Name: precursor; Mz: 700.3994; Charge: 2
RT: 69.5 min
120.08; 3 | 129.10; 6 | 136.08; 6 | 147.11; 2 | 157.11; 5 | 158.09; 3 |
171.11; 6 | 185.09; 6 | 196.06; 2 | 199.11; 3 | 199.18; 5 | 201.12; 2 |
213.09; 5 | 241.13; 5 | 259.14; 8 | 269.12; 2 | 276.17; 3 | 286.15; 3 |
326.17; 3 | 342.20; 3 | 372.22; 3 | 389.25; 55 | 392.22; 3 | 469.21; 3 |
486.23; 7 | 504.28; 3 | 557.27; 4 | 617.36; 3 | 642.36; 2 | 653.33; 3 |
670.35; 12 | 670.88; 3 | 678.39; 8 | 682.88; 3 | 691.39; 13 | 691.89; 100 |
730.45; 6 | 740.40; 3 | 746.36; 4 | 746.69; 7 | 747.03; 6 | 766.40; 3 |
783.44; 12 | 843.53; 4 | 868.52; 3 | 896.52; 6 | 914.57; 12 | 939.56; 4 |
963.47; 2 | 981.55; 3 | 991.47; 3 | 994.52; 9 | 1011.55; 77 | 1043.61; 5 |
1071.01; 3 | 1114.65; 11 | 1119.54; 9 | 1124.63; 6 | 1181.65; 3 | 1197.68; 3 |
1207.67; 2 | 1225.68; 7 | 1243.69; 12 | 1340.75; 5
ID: REAEAILLDITR, probability 0.99
Modified residues: none; Monoisotopic mass: 1398.7831 Da; Mass error: +0.8 ppm; Explained intensity: 78%; Bond coverage: 11 of 11; Order not fixed by the main ion series: none
Peak assignments: 276.17 y2, 389.25 y3, 504.28 y4, 617.36 y5, 730.45 y6, 843.53 y7, 914.57 y8, 1043.61 y9, 1114.65 y10, 1243.69 y11, 286.15 b2, 486.23 b4, 557.27 b5, 670.35 b6, 783.44 b7, 392.22 b7²⁺, 896.52 b8, 1011.55 b9, 1124.63 b10, 1225.68 b11, 157.11 y1-H2O, 158.09 y1-NH3, 259.14 y2-NH3, 372.22 y3-NH3, 269.12 b2-NH3, 469.21 b4-NH3, 653.33 b6-NH3, 766.40 b7-NH3, 994.52 b9-NH3, 1207.67 b11-H2O, 642.36 a6, 868.52 a8, 1197.68 a11, 691.39 prec-H2O²⁺, 691.89 prec-NH3²⁺, 342.20 internal-LLD

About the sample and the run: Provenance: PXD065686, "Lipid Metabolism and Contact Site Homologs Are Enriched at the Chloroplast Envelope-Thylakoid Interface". Organism: Lathyrus oleraceus. The proteins underwent trypsin digestion. These spectra were measured on Orbitrap Eclipse.